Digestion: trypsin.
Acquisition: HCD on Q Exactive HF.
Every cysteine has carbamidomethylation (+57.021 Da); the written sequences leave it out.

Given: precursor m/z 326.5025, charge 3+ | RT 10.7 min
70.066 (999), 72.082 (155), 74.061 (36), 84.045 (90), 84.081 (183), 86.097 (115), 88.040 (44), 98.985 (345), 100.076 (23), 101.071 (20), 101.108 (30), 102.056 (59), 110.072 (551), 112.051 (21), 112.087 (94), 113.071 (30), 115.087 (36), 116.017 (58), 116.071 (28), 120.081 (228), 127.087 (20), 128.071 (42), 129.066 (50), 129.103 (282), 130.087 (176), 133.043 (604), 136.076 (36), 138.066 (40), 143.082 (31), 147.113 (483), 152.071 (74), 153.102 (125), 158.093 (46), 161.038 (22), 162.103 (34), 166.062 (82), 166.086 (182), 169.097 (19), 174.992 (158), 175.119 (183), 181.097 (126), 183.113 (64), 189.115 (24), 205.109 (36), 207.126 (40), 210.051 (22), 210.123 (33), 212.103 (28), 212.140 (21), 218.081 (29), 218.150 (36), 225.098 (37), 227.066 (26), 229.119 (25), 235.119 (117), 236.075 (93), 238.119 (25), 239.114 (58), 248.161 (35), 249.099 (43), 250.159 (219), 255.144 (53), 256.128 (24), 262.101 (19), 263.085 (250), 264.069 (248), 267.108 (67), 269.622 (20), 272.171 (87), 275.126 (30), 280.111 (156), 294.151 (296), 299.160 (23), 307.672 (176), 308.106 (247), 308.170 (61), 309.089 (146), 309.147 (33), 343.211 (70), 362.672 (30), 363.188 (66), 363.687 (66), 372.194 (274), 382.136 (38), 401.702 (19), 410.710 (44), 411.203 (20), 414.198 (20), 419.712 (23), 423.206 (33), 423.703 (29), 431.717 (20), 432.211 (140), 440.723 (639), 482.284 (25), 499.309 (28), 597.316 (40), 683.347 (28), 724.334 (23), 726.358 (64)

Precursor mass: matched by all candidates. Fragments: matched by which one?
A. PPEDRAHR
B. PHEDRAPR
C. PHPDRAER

Choose B, PHEDRAPR. Matched b and y ions by option: 2 for A, 9 for B and 4 for C.

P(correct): 99%
Peak annotations:
mz,ion
70.066,immonium P
84.045,immonium E-H2O
88.040,immonium D
102.056,immonium E
110.072,immonium H
112.087,immonium R-NH3
158.093,y1-NH3
175.119,y1
207.126,a2
235.119,b2
250.159,y4²⁺
255.144,y2-NH3
272.171,y2
294.151,y7³⁺
299.160,y5-NH3²⁺
307.672,y5²⁺
309.147,b5-H2O²⁺
343.211,y3
363.188,y6-H2O²⁺
372.194,y6²⁺
382.136,int. HED
431.717,y7-H2O²⁺
432.211,y7-NH3²⁺
440.723,y7²⁺
482.284,y4-NH3
499.309,y4
597.316,y5-NH3
726.358,y6-NH3